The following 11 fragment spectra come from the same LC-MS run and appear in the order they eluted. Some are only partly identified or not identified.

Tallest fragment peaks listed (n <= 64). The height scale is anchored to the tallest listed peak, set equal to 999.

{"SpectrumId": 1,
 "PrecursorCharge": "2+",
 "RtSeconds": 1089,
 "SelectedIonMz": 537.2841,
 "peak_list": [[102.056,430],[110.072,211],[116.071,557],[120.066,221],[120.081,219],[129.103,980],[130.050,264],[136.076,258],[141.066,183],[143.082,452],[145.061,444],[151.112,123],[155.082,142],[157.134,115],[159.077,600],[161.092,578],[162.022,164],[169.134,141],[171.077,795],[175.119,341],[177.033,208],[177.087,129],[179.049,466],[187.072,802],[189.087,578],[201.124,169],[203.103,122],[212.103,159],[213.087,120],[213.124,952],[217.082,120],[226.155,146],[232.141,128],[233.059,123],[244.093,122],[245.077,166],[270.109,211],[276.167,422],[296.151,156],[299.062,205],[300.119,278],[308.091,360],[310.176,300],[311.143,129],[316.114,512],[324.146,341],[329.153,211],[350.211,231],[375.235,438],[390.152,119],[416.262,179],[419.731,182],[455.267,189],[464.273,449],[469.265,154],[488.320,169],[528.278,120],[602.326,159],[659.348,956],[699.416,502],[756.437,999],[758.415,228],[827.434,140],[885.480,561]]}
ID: unknown
Several fragments fit a peptide of similar m/z: STEGPNLVTR/2 at m/z 537.28, with y1+ 175.12, b2+ 189.09, y2+ 276.17, y3+ 375.24, y4+ 488.32, y6+ 699.42, y7+ 756.44, y8+ 885.48

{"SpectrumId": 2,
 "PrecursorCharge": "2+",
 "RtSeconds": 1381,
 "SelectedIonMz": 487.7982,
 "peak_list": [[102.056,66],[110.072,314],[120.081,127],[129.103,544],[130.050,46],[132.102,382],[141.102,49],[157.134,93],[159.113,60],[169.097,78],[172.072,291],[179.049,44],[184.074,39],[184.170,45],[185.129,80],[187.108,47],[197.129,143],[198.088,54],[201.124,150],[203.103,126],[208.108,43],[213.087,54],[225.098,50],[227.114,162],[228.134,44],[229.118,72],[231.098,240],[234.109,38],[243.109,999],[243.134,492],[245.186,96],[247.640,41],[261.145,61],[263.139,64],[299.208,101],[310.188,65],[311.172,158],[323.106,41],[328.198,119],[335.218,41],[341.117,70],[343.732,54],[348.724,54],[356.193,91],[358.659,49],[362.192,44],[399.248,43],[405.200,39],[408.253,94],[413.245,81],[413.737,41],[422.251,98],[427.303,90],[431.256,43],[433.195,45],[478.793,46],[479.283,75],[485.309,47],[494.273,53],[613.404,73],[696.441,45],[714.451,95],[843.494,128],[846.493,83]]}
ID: no peptide assigned
Several fragments fit a peptide of similar m/z: KGIKSVTEL/2 at m/z 487.80, with y1+ 132.10, y2+ 261.15, b3+ 299.21, y3+ 362.19, b4+ 427.30, b6+ 613.40, b7+ 714.45, b8+ 843.49, y8+ 846.49

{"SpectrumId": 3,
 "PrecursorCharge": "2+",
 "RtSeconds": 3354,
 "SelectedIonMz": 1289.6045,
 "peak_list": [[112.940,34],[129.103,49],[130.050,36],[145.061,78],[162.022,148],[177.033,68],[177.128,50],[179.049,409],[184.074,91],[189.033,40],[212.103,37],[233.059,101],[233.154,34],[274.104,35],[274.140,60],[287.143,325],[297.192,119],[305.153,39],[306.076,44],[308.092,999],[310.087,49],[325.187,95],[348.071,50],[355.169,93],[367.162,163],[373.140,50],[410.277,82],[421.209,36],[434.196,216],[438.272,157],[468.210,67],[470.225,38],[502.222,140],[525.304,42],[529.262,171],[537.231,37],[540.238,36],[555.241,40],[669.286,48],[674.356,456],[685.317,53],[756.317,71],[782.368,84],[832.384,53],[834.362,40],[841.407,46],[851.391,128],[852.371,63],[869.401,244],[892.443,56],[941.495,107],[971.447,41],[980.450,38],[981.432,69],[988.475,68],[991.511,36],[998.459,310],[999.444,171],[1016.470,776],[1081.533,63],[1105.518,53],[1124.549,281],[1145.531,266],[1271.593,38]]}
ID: unassigned

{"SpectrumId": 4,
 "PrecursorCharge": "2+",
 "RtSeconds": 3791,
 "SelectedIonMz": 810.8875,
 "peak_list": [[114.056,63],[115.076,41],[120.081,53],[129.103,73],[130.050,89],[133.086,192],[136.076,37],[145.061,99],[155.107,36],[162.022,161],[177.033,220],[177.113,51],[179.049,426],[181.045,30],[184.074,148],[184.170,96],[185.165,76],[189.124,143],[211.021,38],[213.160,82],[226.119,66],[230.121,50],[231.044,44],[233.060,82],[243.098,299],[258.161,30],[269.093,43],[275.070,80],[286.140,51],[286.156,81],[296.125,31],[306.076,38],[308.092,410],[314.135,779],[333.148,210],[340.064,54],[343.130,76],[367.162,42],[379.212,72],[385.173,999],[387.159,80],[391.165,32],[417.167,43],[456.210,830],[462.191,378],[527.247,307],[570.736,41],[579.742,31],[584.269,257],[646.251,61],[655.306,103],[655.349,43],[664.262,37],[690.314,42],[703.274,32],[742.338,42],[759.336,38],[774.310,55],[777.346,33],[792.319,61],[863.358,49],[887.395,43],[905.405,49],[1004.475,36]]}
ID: unidentified

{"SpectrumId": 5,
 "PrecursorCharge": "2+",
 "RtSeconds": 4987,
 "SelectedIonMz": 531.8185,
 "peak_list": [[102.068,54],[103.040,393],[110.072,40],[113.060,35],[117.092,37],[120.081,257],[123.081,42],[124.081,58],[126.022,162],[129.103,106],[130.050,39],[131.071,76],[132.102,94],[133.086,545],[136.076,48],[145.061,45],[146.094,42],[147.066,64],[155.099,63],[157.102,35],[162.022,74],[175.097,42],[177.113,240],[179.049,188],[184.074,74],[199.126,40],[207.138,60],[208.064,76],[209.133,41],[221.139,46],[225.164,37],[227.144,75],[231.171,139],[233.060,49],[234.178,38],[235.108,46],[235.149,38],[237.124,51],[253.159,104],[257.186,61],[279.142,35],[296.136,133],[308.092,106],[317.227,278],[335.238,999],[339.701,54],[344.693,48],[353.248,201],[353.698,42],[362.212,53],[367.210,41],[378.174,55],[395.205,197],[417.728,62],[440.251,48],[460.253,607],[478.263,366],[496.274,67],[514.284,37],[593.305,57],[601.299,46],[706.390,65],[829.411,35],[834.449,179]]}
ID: unassigned

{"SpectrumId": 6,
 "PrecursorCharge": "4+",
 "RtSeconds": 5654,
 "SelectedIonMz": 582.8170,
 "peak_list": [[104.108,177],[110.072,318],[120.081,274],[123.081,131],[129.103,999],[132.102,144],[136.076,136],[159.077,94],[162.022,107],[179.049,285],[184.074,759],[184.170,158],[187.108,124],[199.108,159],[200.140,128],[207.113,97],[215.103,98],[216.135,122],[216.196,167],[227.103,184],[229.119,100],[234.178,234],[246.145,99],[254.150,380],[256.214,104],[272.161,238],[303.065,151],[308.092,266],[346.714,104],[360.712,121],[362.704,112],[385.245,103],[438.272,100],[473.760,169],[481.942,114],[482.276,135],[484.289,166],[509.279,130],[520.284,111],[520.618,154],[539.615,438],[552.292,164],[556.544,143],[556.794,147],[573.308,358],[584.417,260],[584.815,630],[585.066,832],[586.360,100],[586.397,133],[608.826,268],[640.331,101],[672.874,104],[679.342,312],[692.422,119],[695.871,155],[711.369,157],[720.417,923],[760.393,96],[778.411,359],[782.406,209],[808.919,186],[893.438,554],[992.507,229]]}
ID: unassigned

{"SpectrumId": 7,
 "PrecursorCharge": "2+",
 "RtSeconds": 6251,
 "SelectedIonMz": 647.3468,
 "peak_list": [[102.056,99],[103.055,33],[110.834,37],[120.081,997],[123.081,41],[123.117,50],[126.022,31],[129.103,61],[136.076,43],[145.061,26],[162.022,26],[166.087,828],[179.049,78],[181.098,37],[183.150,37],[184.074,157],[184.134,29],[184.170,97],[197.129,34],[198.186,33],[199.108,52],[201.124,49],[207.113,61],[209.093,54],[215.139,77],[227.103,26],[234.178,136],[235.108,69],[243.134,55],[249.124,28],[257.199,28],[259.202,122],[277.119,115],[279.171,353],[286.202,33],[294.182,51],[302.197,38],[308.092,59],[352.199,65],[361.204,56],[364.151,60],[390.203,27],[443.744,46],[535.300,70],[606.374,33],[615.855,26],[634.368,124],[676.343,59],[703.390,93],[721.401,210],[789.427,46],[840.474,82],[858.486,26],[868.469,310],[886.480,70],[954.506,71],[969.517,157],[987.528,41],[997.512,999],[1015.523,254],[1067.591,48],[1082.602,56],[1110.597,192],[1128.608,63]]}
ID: EPLGRVSFELF [fairly confident, 90%]
Fragment annotation:
| m/z | ion |
|---|---|
| 102.06 | a1+ |
| 120.08 | Imm-F |
| 166.09 | y1+ |
| 199.11 | a2+ |
| 207.11 | internal SF-CO |
| 209.09 | b2-H2O+ |
| 215.14 | internal EL-CO |
| 227.10 | b2+ |
| 235.11 | internal SF |
| 243.13 | internal EL |
| 249.12 | internal FE-CO |
| 277.12 | internal FE |
| 279.17 | y2+ |
| 361.20 | b7-H2O++ |
| 364.15 | internal SFE |
| 390.20 | y3-H2O+ |
| 443.74 | b8++ |
| 535.30 | b5-H2O+ |
| 634.37 | b6-H2O+ |
| 721.40 | b7-H2O+ |
| 858.49 | a8+ |
| 868.47 | b8-H2O+ |
| 886.48 | b8+ |
| 954.51 | y8+ |
| 987.53 | a9+ |
| 997.51 | b9-H2O+ |
| 1015.52 | b9+ |
| 1067.59 | y9+ |
| 1110.60 | b10-H2O+ |
| 1128.61 | b10+ |

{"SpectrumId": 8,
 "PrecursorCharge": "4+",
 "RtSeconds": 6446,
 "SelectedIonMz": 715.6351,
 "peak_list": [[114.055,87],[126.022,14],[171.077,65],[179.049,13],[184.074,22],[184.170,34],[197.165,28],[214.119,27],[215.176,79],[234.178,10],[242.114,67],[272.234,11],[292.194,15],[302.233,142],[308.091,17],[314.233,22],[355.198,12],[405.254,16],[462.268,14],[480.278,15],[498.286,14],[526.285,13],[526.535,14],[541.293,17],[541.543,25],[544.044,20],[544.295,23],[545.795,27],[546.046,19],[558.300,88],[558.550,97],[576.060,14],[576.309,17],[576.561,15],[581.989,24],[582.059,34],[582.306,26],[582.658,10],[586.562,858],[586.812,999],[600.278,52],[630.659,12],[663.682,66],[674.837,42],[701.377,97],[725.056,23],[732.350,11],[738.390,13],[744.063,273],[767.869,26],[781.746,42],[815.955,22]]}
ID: none found

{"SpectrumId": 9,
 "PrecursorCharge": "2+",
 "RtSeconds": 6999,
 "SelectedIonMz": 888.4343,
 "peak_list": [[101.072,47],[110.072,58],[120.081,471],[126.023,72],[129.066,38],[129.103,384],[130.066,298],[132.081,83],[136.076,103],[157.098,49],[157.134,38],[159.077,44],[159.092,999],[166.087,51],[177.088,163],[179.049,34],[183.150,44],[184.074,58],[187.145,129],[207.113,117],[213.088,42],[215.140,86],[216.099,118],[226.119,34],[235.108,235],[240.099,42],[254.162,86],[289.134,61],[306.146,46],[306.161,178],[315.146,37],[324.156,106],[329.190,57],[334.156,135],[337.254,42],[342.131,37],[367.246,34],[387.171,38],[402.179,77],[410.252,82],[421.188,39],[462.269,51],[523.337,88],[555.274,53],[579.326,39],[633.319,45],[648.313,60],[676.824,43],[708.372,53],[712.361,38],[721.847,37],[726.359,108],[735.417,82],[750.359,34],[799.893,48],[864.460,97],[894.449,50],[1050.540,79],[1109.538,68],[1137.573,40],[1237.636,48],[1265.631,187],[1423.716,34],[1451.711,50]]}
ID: no reliable match

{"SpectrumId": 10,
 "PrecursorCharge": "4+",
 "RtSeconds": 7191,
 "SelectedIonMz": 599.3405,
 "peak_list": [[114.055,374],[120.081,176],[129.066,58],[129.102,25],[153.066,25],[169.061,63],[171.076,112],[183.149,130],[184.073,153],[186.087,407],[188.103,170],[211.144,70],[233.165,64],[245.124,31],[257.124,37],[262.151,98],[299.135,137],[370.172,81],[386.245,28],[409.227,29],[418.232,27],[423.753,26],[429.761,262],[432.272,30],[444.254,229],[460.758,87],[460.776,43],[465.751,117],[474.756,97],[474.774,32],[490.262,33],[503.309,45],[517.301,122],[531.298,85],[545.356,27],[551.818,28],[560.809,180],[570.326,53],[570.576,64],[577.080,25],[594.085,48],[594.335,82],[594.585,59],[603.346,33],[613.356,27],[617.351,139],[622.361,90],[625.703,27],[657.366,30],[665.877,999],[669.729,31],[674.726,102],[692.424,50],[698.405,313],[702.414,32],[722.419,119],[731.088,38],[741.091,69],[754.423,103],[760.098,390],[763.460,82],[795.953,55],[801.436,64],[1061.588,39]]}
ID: no confident match

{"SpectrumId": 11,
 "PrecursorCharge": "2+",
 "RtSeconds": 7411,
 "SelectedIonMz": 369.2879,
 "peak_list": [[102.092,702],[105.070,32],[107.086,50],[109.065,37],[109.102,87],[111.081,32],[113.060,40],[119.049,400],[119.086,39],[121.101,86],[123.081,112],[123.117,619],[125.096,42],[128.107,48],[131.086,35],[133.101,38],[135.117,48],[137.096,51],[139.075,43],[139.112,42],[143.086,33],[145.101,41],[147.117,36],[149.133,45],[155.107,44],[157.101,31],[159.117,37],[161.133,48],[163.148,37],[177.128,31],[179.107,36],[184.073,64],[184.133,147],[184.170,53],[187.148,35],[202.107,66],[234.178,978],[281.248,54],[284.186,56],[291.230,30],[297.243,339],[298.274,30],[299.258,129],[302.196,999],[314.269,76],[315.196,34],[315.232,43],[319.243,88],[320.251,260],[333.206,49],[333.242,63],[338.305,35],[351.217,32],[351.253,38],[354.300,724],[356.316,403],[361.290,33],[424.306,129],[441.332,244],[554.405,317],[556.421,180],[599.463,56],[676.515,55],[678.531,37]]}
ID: no confident match

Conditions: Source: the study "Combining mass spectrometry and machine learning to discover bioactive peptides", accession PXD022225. Taxonomy: Mus musculus. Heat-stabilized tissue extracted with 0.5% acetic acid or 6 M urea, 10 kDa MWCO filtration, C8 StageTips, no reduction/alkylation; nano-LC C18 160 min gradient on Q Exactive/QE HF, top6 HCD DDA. There was no protease digestion in this experiment. The method of fragmentation was HCD.